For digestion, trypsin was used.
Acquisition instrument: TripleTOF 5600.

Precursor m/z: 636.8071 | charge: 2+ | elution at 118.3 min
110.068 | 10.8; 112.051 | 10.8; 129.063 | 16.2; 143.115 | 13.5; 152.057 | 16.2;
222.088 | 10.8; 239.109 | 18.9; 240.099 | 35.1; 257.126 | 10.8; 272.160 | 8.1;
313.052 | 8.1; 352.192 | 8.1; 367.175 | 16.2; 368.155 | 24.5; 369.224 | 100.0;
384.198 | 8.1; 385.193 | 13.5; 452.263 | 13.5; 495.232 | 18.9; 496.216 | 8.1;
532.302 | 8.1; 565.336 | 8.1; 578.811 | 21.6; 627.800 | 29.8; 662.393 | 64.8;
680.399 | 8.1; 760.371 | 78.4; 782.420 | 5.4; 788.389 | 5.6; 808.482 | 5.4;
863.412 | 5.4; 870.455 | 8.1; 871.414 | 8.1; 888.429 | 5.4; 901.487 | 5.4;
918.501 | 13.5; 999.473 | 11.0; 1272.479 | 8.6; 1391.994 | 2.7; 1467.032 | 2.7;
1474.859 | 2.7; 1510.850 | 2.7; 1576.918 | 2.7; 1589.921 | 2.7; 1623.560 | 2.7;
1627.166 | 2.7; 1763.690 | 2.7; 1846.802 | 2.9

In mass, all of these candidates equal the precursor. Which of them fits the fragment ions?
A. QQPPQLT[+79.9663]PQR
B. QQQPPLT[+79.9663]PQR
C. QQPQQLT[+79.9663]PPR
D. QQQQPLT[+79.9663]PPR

D fits best.

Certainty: 0.99
Ion assignments: y3 369.224, y6 760.371, y6-H3PO4 662.393, b2-NH3 240.099, precursor-H2O^2+ 627.800, b3-NH3 368.155, b4-H2O 495.232, b3-H2O 367.175, y4-H3PO4 452.263, y8-H3PO4 918.501, y8-NH3 999.473, b2 257.126, y3-NH3 352.192, b4-NH3 496.216, y5-H3PO4 565.336, y7-NH3 871.414, y7 888.429